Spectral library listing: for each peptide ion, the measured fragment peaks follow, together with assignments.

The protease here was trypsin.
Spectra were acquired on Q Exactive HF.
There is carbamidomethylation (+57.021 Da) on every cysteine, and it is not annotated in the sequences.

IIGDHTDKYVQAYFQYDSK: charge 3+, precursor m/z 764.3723
173.092	121	?
175.119	74	?
199.180	553	a2
202.082	147	?
216.135	67	y2-H2O
227.175	141	b2
234.144	398	y2
235.144	110	?
272.171	251	?
276.133	138	?
287.134	69	?
317.108	118	?
349.170	138	y3
416.177	86	?
439.198	57	internal YFQ
442.275	109	?
471.181	97	?
489.193	158	?
508.272	87	?
512.234	241	y4
515.249	72	?
526.187	70	?
529.308	162	?
553.226	62	?
554.220	54	internal FQYD
557.796	80	?
570.251	114	?
571.233	93	?
588.261	117	?
623.264	89	y5-NH3
630.356	446	?
640.291	156	y5
652.290	69	?
654.278	63	?
669.317	73	?
670.303	94	?
687.330	86	?
743.440	600	?
744.455	119	?
752.350	83	b7
769.372	86	?
787.361	328	y6
799.333	87	?
817.344	71	?
842.507	934	?
880.453	93	b8
916.406	114	?
941.576	999	?
946.943	60	y15^2
950.422	298	y7
1021.457	339	y8
1024.463	64	y17-NH3^2
1025.494	94	b9-H2O
1032.970	122	y17^2
1040.643	326	?
1043.512	58	b9
1044.491	67	?
1132.494	146	y9-NH3
1142.577	75	b10
1149.514	150	y9
1155.674	264	?
1242.704	225	?
1248.589	89	y10
1356.752	89	?
Match confidence: high